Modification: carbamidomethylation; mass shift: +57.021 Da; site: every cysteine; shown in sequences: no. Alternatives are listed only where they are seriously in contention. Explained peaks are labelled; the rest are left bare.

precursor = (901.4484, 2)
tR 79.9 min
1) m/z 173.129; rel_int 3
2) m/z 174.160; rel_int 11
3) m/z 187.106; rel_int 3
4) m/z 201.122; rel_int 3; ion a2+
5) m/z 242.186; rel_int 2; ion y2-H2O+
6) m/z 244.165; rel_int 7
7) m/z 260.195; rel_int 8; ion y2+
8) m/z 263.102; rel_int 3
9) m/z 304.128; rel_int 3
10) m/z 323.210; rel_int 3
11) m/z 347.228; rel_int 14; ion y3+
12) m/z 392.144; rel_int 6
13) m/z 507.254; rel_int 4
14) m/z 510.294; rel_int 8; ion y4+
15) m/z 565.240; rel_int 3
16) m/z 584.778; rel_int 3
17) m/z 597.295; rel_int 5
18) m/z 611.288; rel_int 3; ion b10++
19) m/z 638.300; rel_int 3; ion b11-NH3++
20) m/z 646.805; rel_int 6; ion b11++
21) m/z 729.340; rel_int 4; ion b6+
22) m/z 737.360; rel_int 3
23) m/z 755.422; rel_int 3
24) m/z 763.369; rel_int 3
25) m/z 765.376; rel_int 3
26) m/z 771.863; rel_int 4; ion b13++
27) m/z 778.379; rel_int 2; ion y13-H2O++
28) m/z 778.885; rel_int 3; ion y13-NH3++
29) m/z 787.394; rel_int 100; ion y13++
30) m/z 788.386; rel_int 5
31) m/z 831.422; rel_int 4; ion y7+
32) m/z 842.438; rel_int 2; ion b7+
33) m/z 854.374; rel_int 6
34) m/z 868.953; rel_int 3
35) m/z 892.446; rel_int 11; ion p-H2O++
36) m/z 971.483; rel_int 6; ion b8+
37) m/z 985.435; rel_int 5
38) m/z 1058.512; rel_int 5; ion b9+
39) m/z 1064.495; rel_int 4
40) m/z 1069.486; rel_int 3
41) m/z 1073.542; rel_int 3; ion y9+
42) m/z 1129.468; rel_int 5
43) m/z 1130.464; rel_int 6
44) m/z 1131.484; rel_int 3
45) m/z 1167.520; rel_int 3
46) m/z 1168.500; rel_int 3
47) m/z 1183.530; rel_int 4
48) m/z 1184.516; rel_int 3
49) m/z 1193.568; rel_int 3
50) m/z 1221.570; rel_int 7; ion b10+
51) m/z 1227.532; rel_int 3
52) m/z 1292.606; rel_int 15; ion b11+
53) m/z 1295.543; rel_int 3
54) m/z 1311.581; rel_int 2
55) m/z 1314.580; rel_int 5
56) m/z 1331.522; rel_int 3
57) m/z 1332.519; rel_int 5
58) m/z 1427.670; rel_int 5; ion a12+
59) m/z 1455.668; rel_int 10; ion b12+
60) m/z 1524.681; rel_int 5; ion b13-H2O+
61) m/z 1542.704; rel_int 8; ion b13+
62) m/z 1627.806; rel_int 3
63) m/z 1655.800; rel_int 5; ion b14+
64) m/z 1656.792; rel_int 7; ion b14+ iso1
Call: IDTRNELESYAYSLK
Conf.: firm, 99%
Competing matches: none in contention
Modified residues: none; Formula: C79H124N20O28; Calculated monoisotopic mass: 1800.8894 Da; Precursor mass error: -4.0 ppm; Share of listed intensity explained: 64%; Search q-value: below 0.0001; Neutral mass: 1800.882 Da; Stretches of unproven order: I1-D2, T3-E6

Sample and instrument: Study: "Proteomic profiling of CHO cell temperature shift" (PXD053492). The sample was taken from Cricetulus griseus. Conditions of this sample: strain: CHO-K1 (monoclonal antibody producing); material: cells; medium: SFM-II; treatment: 37 °C (no shift). Proteins were cut into peptides with trypsin. The instrument in this experiment was Orbitrap Eclipse; ions were fragmented by HCD.